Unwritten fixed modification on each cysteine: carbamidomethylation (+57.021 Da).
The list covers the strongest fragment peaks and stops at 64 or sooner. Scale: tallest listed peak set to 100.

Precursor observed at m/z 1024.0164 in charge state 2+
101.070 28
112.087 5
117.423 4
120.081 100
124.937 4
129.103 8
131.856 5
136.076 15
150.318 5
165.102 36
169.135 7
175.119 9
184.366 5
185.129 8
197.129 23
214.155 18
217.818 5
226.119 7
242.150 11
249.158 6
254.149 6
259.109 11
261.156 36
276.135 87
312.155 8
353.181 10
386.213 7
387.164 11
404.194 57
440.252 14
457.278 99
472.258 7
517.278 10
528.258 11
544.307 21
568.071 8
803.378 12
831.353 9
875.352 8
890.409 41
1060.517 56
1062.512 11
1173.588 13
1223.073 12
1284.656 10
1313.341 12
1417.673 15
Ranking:
1. FQQLIEDLGISGDSSPVNK (0.90)
Mods: none | Molecular formula: C89H143N23O32 | Monoisotopic mass: 2046.0269 Da | Precursor mass error: -4.2 ppm | Intensity explained: 75% | Bond coverage: 11 of 18 | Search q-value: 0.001 | Protein match: Uncharacterized protein (TPE_1238, S5ZZL3) | Residues: 132-150 | Precursor neutral mass: 2046.018 Da | Order taken from the database: F1-Q2, E6-D7, G9-I10, G12-S14, P16-V17, N18-K19
Fragment assignments: 120.081 imm. F, 457.278 y4, 276.135 b2, 404.194 b3, 1060.517 y11, 890.409 y9, 261.156 y2, 101.070 imm. Q, 197.129 int(PV), 544.307 y5, 214.155 int(QL-28), 1417.673 y14, 440.252 y4-17, 1173.588 y12, 803.378 y8, 242.150 int(QL), 259.109 b2-17, 387.164 b3-17, 1284.656 b12-17, 517.278 b4, 129.103 y1-18, 169.135 int(PV-28)

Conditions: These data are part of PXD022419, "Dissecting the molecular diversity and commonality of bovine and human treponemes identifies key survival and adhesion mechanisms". Experimental condition: organism: Treponema pedis; material: cell pellet. Digestion of the proteins employed trypsin. Mass spectrometer: Q Exactive.